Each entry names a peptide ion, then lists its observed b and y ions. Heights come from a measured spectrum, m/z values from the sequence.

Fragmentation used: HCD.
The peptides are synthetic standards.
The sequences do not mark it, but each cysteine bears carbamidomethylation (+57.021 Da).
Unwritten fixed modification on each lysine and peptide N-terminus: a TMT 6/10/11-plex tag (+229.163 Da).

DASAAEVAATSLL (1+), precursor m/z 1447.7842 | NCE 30
873.452 = 1000 <b_7+>
944.489 = 890 <b_8+>
1015.526 = 830 <b_9+>
774.383 = 730 <b_6+>
1116.573 = 520 <b_10+>
645.341 = 290 <b_5+>
1203.605 = 250 <b_11+>
574.303 = 200 <b_4+>
1316.690 = 200 <b_12+>
345.197 = 120 <b_1+>
503.266 = 110 <b_3+>
416.234 = 80 <b_2+>

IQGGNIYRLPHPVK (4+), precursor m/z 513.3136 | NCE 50
376.276 = 1000 <y_1+>
475.344 = 660 <y_2+>
699.399 = 410 <b_5+>
343.254 = 340 <b_1+>
566.327 = 340 <b_8++>
572.397 = 280 <y_3+>
471.313 = 160 <b_2+>
585.356 = 140 <b_4+>
812.483 = 140 <b_6+>
528.334 = 110 <b_3+>
975.546 = 110 <b_7+>
671.396 = 90 <b_10++>
286.702 = 40 <y_3++>

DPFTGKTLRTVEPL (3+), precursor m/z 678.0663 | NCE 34
345.197 = 1000 <b_1+>
844.501 = 1000 <y_13++>
229.155 = 556 <y_2+>
902.522 = 222 <b_12++>

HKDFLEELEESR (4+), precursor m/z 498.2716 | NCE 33
420.261 = 1000 <b_3++>
493.795 = 990 <b_4++>
614.858 = 660 <b_6++>
679.379 = 640 <b_7++>
520.236 = 540 <y_4+>
550.337 = 460 <b_5++>
633.320 = 300 <y_5+>
391.194 = 290 <y_3+>
262.151 = 280 <y_2+>
762.363 = 170 <y_6+>
280.509 = 140 <b_3+++>
891.405 = 110 <y_7+>
329.532 = 100 <b_4+++>
175.119 = 80 <y_1+>
410.241 = 60 <b_6+++>
735.922 = 50 <b_8++>
362.747 = 40 <b_2++>
367.229 = 40 <b_1+>
317.164 = 20 <y_5++>
184.118 = 10 <b_1++>

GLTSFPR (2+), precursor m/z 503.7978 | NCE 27
735.424 = 1000 <b_5+>
588.355 = 427 <b_4+>
175.119 = 354 <y_1+>
272.172 = 171 <y_2+>
607.320 = 159 <y_5+>
287.192 = 110 <b_1+>
400.276 = 110 <b_2+>
501.323 = 110 <b_3+>
720.404 = 110 <y_6+>
832.477 = 98 <b_6+>
506.272 = 85 <y_4+>
419.240 = 73 <y_3+>

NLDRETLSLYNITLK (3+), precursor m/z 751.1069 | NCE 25
590.407 = 1000 <y_3+>
831.457 = 780 <b_12++>
774.915 = 760 <b_11++>
376.276 = 440 <y_1+>
717.893 = 440 <b_10++>
489.360 = 350 <y_2+>
881.980 = 320 <b_13++>
636.361 = 290 <b_9++>
817.534 = 290 <y_5+>
703.492 = 230 <y_4+>
840.498 = 210 <y_12++>
938.523 = 180 <b_14++>
572.324 = 160 <b_3+>
980.598 = 120 <y_6+>
579.819 = 110 <b_8++>
536.303 = 80 <b_7++>
1271.716 = 60 <b_9+>
364.716 = 50 <b_4++>
728.425 = 40 <b_4+>
954.554 = 40 <y_14++>
1180.714 = 40 <y_8+>
1434.779 = 40 <b_10+>
344.213 = 30 <b_1+>
429.238 = 30 <b_5++>
1071.600 = 30 <b_7+>
1093.682 = 30 <y_7+>
1158.632 = 30 <b_8+>
1548.822 = 30 <b_11+>
490.803 = 20 <y_6++>

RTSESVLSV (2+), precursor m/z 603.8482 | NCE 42
395.716 = 1000 <b_5++>
445.251 = 630 <b_6++>
205.118 = 560 <y_2+>
790.426 = 390 <b_5+>
889.494 = 320 <b_6+>
501.793 = 300 <b_7++>
352.200 = 290 <b_4++>
118.086 = 180 <y_1+>
703.394 = 140 <b_4+>
545.309 = 90 <b_8++>
386.271 = 60 <b_1+>
1002.578 = 50 <b_7+>
318.202 = 20 <y_3+>
574.351 = 20 <b_3+>
487.319 = 10 <b_2+>
1089.610 = 10 <b_8+>

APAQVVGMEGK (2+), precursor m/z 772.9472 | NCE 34
301.207 = 1000 <b_1+>
750.402 = 400 <y_5+>
433.297 = 320 <y_2+>
1244.687 = 250 <y_10+>
849.470 = 230 <y_6+>
597.356 = 200 <b_4+>
696.424 = 160 <b_5+>
562.340 = 130 <y_3+>
795.493 = 110 <b_6+>
376.276 = 90 <y_1+>
469.297 = 90 <b_3+>
948.539 = 90 <y_7+>
622.847 = 80 <y_10++>
693.380 = 70 <y_4+>
398.260 = 40 <b_2+>
852.514 = 40 <b_7+>
983.555 = 30 <b_8+>
1076.597 = 30 <y_8+>
1112.597 = 30 <b_9+>
1147.634 = 20 <y_9+>
1169.619 = 10 <b_10+>

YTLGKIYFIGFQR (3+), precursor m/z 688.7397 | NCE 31
807.987 = 1000 <b_10++>
722.934 = 970 <b_8++>
175.119 = 870 <y_1+>
836.493 = 860 <y_12++>
779.476 = 850 <b_9++>
945.550 = 780 <b_12++>
649.400 = 740 <b_7++>
881.521 = 680 <b_11++>
567.868 = 660 <b_6++>
511.326 = 590 <b_5++>
930.483 = 430 <y_7+>
785.969 = 380 <y_11++>
393.234 = 350 <b_1+>
729.427 = 340 <y_10++>
767.420 = 300 <y_6+>
1043.567 = 270 <y_8+>
507.267 = 240 <y_4+>
620.352 = 180 <y_5+>
494.281 = 160 <b_2+>
664.387 = 130 <b_4+>
607.365 = 120 <b_3+>
1457.847 = 80 <y_10+>
303.178 = 70 <y_2+>

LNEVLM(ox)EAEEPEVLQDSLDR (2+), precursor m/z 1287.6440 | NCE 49
586.340 = 1000 <b_3+>
175.119 = 740 <y_1+>
457.297 = 670 <b_2+>
490.262 = 600 <y_4+>
343.254 = 570 <b_1+>
685.408 = 460 <b_4+>
798.492 = 200 <b_5+>
1171.595 = 100 <y_10+>
945.500 = 70 <y_8+>
290.146 = 60 <y_2+>
403.230 = 50 <y_3+>
605.289 = 40 <y_5+>
733.348 = 30 <y_6+>
846.432 = 30 <y_7+>
1074.543 = 10 <y_9+>
1300.638 = 10 <y_11+>

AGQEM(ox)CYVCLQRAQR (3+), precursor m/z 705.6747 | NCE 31
175.119 = 1000 <y_1+>
615.330 = 688 <b_4+>
970.953 = 562 <b_14++>
301.207 = 297 <b_1+>
762.365 = 297 <b_5+>
922.396 = 281 <b_6+>
907.908 = 266 <y_14++>
750.847 = 250 <y_11++>
486.287 = 234 <b_3+>
1085.459 = 234 <b_7+>
374.215 = 219 <y_3+>
677.329 = 203 <y_10++>
597.314 = 156 <y_9++>
1184.528 = 156 <b_8+>
303.178 = 125 <y_2+>
906.923 = 109 <b_13++>
386.233 = 94 <y_6++>
466.248 = 78 <y_7++>
515.782 = 78 <y_8++>
931.489 = 78 <y_7+>
329.691 = 62 <y_5++>
358.229 = 62 <b_2+>
815.368 = 62 <y_12++>
1344.558 = 62 <b_9+>
265.662 = 47 <y_4++>
658.374 = 47 <y_5+>
530.316 = 31 <y_4+>
879.398 = 31 <y_13++>